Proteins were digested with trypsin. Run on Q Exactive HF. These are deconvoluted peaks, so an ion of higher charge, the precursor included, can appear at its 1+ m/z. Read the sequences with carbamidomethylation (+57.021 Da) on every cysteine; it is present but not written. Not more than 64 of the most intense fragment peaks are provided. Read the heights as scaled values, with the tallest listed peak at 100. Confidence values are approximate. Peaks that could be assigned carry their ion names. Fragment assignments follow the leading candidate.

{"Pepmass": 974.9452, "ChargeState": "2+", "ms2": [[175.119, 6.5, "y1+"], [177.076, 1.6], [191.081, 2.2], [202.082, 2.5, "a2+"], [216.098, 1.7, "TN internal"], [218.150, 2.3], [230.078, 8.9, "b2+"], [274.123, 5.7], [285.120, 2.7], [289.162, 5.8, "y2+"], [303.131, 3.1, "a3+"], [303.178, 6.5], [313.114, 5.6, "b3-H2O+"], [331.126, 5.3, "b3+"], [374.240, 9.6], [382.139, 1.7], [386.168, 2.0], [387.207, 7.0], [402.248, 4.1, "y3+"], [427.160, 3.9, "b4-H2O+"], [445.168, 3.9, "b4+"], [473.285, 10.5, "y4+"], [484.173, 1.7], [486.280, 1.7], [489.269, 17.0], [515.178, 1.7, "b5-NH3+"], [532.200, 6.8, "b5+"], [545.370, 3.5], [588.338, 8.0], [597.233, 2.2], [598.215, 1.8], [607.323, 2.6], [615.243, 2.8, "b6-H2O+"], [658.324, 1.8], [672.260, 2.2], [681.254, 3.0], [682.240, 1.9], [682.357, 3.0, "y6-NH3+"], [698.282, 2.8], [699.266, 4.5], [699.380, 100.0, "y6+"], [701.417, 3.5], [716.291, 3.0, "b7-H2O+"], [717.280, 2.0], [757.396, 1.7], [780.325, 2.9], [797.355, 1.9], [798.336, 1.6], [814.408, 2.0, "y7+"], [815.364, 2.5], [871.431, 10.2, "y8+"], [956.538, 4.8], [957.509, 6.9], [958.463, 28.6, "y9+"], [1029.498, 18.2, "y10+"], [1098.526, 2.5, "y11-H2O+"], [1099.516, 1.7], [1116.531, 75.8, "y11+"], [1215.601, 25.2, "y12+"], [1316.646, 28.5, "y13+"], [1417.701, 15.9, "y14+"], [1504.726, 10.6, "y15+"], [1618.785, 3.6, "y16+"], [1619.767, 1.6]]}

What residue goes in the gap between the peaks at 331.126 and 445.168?
A difference of 114.042 is observed; it matches asparagine (N), residue mass 114.043.

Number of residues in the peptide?
The peptide has 19 residues.

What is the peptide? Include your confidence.
NDTNSTTVSASGDPEALNR (99%)

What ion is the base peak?
The signal at m/z 699.380 is annotated y6+: the last 6 residues (PEALNR), charge 1+.